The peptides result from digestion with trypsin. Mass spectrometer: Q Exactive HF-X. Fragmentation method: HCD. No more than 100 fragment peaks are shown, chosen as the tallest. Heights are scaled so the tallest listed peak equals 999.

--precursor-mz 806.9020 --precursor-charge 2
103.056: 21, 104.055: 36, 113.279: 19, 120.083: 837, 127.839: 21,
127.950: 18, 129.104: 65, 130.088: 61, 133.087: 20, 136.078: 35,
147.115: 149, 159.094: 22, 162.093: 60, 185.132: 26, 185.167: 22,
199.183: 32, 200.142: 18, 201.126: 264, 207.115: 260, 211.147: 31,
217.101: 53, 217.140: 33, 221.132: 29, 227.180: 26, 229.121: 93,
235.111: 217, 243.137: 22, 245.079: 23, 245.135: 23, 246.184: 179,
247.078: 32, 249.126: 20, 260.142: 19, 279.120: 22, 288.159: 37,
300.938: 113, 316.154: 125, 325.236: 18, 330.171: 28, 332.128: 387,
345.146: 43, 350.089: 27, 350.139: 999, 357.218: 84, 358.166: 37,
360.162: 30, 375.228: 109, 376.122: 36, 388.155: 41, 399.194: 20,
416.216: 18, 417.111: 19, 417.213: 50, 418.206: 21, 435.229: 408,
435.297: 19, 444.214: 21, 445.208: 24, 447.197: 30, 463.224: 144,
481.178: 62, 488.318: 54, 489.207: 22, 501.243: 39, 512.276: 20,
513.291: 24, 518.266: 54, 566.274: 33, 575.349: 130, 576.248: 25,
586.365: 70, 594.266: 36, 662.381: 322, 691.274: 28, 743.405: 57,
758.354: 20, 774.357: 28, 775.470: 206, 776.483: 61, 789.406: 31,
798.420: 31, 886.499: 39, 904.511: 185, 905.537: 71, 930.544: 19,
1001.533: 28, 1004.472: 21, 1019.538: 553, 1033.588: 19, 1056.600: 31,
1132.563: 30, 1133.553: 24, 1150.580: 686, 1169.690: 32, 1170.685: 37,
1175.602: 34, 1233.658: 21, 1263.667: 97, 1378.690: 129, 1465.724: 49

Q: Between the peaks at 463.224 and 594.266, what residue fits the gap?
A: Gap: 131.042 | Match: methionine (M) | Residue mass: 131.040

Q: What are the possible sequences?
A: FSDIMDELSSLEVK
Estimated confidence: secure, 99%

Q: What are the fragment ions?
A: immonium M at 104.055, immonium F at 120.083, y1-H2O at 129.104, y1-NH3 at 130.088, y1 at 147.115, LS internal at 201.126, a2 at 207.115, b2-H2O at 217.101, IM-CO internal at 217.140, DI internal at 229.121, b2 at 235.111, EL internal at 243.137, DE internal at 245.079, IM internal at 245.135, y2 at 246.184, MD internal at 247.078, LSS internal at 288.159, SDI internal at 316.154, ELS internal at 330.171, b3-H2O at 332.128, b3 at 350.139, y3-H2O at 357.218, DEL internal at 358.166, DIM internal at 360.162, y3 at 375.228, MDE internal at 376.122, a4 at 435.229, SDIM internal at 447.197, b4 at 463.224, y4 at 488.318, IMDE internal at 489.207, a5 at 566.274, y5 at 575.349, b5 at 594.266, y6 at 662.381, y7 at 775.470, y8-H2O at 886.499, y8 at 904.511, y9-H2O at 1001.533, y9 at 1019.538, y10-H2O at 1132.563, y10-NH3 at 1133.553, y10 at 1150.580, y11 at 1263.667, y12 at 1378.690, y13 at 1465.724

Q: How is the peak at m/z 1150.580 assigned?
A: The ion y10 gives the peak at m/z 1150.580; it corresponds to the last 10 residues (MDELSSLEVK), charge 1+.

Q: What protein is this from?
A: DNA mismatch repair protein MutS (mutS, A0ABS7V3E0, Leuconostoc gelidum), residues 159 to 172.

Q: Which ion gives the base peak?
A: m/z 350.139 corresponds to b3, i.e. the first 3 residues (FSD), charge 1+.

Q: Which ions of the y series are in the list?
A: y1, y2, y3, y4, y5, y6, y7, y8, y9, y10, y11, y12 and y13.